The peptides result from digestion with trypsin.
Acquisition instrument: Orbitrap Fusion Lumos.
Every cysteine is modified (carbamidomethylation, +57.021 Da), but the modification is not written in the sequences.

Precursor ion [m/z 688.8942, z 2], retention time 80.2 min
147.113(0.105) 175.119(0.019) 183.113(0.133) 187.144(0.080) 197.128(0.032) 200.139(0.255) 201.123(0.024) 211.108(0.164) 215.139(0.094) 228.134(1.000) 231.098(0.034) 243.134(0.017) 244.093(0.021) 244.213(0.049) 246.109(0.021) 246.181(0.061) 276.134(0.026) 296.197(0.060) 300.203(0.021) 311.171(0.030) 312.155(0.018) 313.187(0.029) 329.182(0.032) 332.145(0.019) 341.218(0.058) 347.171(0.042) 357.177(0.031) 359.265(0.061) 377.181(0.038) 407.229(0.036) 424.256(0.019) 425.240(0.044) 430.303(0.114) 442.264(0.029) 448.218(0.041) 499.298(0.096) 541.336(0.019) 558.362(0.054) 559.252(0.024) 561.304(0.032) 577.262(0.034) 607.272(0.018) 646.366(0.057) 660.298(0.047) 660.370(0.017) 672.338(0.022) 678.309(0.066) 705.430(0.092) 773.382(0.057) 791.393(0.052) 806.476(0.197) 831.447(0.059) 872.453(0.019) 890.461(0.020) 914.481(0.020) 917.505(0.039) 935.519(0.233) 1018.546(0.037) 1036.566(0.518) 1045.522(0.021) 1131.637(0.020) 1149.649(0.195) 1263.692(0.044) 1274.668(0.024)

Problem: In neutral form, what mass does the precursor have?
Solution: From (m/z − 1.00728) × 2 we get 1375.774 Da.

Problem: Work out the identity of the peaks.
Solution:
147.113,y1 +K
246.181,y2 +V
359.265,y3 +L
430.303,y4 +A
558.362,y5 +Q
705.430,y6 +F
806.476,y7 +T
935.519,y8 +E
1036.566,y9 +T
1149.649,y10 +I
1263.692,y11 +N
228.134,b2 +IN
341.218,b3 +I
442.264,b4 +T
541.336,y5-17
917.505,y8-18
1131.637,y10-18
211.108,b2-17
424.256,b4-18
425.240,b4-17
200.139,a2
187.144,int(IT-28)
197.128,int(IT-18)
215.139,int(IT)
231.098,int(TE)
276.134,int(FQ)
311.171,int(NIT-18)
313.187,int(QAL)
329.182,int(NIT)
332.145,int(TET)
347.171,int(FQA)
377.181,int(TFQ)
448.218,int(TFQA)

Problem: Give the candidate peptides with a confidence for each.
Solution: INITETFQALVK, 99%

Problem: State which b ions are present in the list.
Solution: b2, b3 and b4.